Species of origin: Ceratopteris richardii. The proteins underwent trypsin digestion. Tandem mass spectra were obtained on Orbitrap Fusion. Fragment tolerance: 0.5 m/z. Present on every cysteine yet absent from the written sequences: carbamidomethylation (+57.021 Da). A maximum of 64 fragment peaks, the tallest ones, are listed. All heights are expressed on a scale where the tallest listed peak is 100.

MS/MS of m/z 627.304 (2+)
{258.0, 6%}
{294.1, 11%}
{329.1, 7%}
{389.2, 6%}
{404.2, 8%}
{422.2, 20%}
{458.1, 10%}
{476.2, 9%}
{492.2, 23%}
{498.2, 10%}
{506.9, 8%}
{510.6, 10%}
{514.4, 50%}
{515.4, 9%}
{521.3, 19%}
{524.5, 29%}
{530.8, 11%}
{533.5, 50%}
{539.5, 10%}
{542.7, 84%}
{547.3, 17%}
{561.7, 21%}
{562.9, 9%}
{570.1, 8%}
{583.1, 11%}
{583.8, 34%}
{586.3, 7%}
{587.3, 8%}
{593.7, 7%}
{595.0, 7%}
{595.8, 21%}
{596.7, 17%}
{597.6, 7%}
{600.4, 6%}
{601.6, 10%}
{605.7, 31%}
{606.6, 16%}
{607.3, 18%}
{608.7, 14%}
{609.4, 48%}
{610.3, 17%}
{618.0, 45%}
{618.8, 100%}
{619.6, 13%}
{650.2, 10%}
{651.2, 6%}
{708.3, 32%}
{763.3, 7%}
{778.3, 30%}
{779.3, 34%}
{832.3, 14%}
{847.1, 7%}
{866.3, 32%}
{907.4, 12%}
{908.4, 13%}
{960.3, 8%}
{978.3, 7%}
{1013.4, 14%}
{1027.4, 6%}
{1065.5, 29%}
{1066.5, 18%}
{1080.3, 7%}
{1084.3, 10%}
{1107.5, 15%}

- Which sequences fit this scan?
  TSSAEQEVQFK
ID confidence: secure, 99%

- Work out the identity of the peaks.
  258.0 (b3-H2O); 294.1 (y2); 329.1 (b4-H2O); 404.2 (y3-H2O); 422.2 (y3); 458.1 (b5-H2O); 476.2 (b5); 521.3 (y4); 533.5 (y9++); 586.3 (b6-H2O); 587.3 (b6-NH3); 618.0 (prec-H2O++); 650.2 (y5); 778.3 (y6); 832.3 (b8); 907.4 (y7); 960.3 (b9); 978.3 (y8); 1065.5 (y9); 1066.5 (y9 isotope); 1107.5 (b10)

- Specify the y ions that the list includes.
  y2, y3, y4, y5, y6, y7, y8 and y9.